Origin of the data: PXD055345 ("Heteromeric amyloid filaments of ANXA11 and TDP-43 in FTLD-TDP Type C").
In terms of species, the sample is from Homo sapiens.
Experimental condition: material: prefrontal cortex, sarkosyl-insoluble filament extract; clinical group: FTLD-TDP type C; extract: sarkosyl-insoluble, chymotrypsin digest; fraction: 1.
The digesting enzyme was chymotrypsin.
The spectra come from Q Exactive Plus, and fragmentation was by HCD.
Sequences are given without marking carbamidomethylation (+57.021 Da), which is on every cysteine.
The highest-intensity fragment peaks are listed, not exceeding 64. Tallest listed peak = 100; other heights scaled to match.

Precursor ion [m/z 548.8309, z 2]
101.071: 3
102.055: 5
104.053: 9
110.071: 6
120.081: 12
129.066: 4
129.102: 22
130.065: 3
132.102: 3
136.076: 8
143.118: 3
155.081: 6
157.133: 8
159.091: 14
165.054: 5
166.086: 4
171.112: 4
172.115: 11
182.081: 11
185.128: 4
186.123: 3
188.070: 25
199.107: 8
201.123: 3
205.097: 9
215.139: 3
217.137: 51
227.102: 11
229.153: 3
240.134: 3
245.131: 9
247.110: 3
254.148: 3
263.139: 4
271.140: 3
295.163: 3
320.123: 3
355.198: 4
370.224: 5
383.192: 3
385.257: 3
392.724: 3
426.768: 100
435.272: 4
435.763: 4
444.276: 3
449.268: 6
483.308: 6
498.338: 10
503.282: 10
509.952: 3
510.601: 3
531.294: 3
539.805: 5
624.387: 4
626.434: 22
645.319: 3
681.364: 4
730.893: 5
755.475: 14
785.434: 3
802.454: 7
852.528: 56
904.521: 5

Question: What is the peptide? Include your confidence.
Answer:
1. MLPEKLRPL, probability 0.99

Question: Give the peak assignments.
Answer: 102.06 is immonium E, 104.05 is immonium M, 132.10 is y1, 199.11 is int. PE-CO, 217.14 is a2, 227.10 is int. PE, 229.15 is y2, 245.13 is b2, 355.20 is int. PEK, 385.26 is y3, 426.77 is y7²⁺, 483.31 is y8²⁺, 498.34 is y4, 626.43 is y5, 755.48 is y6, 852.53 is y7

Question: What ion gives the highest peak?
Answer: m/z 426.768 is y7²⁺: the last 7 residues (PEKLRPL), charge 2+.

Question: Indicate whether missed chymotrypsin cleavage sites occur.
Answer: Yes: after L6 (1 in all).